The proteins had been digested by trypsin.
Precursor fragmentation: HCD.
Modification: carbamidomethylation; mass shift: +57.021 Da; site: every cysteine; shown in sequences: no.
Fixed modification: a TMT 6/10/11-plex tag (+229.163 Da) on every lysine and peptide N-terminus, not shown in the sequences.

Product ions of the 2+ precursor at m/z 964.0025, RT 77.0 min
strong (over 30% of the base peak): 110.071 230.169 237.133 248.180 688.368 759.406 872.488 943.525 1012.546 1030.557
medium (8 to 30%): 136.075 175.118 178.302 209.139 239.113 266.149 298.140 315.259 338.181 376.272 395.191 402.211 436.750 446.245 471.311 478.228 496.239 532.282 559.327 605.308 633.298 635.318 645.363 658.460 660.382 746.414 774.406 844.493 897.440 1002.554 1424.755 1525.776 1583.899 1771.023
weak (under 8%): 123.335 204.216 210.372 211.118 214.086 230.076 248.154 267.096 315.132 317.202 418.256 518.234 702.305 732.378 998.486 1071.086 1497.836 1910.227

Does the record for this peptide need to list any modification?
None to report.

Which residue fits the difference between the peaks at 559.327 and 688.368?
That is a gap of 129.041, so it matches glutamate (E) (residue mass 129.043).

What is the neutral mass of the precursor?
Take the m/z, subtract 1.00728, multiply what remains by 2, and you get 1925.990 Da.

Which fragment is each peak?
{"y3 +HVF": 402.211, "y8": 897.440, "b1 +S": 317.202, "b2 +E": 446.245, "b3 +L": 559.327, "b4 +E": 688.368, "b5 +A": 759.406, "b6 +I": 872.488, "b7 +A": 943.525, "b8 +S": 1030.557, "b12": 1424.755, "b13 +T": 1525.776, "y14-H2O^2": 732.378, "b8-H2O": 1012.546, "a6": 844.493, "internal HV-CO": 209.139, "internal TH-CO": 211.118, "internal HV": 237.133, "internal TH": 239.113, "internal PPA": 266.149, "internal PAE": 298.140, "internal THV": 338.181, "internal PPAE": 395.191, "internal PPAET": 496.239, "internal PPAETH": 633.298, "imm H": 110.071, "whole tag": 230.169}

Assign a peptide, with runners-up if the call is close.
  SELEAIASPPAETHVF 99%

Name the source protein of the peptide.
Collagen alpha-1(XII) chain (COL12A1, Q99715, Homo sapiens), residues 582 to 597 (shared; other genes: 1).

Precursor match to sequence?
Expected m/z 964.0042; deviation -1.7 ppm.

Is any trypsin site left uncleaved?
Count: 0.